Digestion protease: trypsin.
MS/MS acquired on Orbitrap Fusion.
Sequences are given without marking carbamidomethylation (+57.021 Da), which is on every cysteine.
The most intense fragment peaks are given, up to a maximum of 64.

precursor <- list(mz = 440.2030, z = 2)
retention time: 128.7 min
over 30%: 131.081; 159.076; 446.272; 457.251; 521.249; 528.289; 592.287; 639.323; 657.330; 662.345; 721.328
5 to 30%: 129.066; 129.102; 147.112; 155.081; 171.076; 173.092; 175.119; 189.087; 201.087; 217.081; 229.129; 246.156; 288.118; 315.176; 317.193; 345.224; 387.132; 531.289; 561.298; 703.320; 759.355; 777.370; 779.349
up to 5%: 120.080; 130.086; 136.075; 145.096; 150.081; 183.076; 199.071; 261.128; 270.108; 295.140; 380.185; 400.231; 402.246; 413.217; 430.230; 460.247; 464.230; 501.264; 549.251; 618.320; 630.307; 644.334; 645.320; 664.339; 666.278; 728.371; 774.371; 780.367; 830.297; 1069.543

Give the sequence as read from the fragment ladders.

Precursor record: m/z 440.2030 | charge 2+ | neutral mass 878.391 Da.

y series from the C-terminal end, starting value H2O + H+ (19.018):
y1 175.119: +156.101 = R
y2 246.156: +71.037 = A
y3 317.193: +71.037 = A
y4 464.230: +147.037 = M(+15.99)
y5 521.249: +57.019 = G
y6 592.287: +71.038 = A
y7 721.328: +129.041 = E
Mass difference, last y ion to MH+: 158.07 = possibly A + S, or G + T (order not shown)

Start at 1.007 (a proton) and follow the b series from the N-terminus:
b2 159.076: +158.069 = possibly A + S, or G + T (order not shown)
b3 288.118: +129.042 = E

Sequence with mass gaps: [gap 158.069]EAGM[Oxidation]AAR.

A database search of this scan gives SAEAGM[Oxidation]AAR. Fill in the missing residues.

Gap 158.069 -> SA (158.069)
Total: 878.392 Da calculated, 878.391 Da from the precursor.

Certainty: 99%
What each peak is:
131.081	a2
159.076	b2
175.119	y1
229.129	y2-NH3
246.156	y2
261.128	y5^2+
270.108	b3-H2O
288.118	b3
317.193	y3
400.231	y4-CH4SO
457.251	y5-CH4SO
464.230	y4
521.249	y5
528.289	y6-CH4SO
592.287	y6
657.330	y7-CH4SO
703.320	y7-H2O
721.328	y7
728.371	y8-CH4SO